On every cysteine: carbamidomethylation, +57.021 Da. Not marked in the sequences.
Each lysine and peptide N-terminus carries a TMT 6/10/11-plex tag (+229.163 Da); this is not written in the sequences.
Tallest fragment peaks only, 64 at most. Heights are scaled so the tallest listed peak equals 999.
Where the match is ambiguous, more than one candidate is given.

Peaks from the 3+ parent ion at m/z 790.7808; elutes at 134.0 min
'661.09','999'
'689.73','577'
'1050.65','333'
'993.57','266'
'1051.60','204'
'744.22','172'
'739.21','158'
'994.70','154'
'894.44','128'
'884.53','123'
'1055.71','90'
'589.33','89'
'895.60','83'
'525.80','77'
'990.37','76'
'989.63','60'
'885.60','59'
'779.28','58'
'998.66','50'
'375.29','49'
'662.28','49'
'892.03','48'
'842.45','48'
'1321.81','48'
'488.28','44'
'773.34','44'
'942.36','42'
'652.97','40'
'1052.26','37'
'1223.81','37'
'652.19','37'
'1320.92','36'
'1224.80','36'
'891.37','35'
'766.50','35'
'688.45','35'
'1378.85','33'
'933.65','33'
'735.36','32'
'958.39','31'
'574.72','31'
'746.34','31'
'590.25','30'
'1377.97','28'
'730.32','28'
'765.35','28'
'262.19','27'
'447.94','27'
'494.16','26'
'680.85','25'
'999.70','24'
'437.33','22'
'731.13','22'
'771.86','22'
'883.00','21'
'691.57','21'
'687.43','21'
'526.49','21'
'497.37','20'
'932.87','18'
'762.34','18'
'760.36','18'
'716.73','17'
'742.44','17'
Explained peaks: 262.19 (y2+) | 375.29 (y3+) | 488.28 (y4+) | 589.33 (y5+) | 688.45 (y6+) | 884.53 (y8+) | 1223.81 (y11+) | 661.09 (y12++) | 689.73 (y13++) | 739.21 (y14++) | 494.16 (b2+) | 765.35 (b5+) | 894.44 (b6+) | 993.57 (b7+) | 1050.65 (b8+) | 744.22 (b12++) | 590.25 (y5+ 13C) | 885.60 (y8+ 13C) | 895.60 (b6+ 13C) | 994.70 (b7+ 13C) | 1051.60 (b8+ 13C) | 1224.80 (y11+ 13C)
Rank 1: YTGTLEVGPPQNPVVTIISR
Certainty: 99%
Also possible: none close
Elemental formula: C104[13C]4H177N26[15N]O32 | Error: +2.0 ppm | Matched intensity: 71% | Protein match: EGF domain-specific O-linked N-acetylglucosamine transferase (PAPYR_4197, A0ABQ8UQH9) | Position in protein: 422-441 | Protein's organism: Paratrimastix pyriformis | Measured neutral mass: 2369.321 Da

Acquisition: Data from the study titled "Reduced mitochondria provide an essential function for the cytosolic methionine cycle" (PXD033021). The sample was obtained from Paratrimastix pyriformis. Experimental condition: material: cells; tmt channels: differential centrifugation subcellular fractions (LOPIT). Digested with trypsin. Recorded with CID fragmentation (instrument: Orbitrap Fusion). Low-resolution MS/MS; allow 0.5 m/z on fragment masses.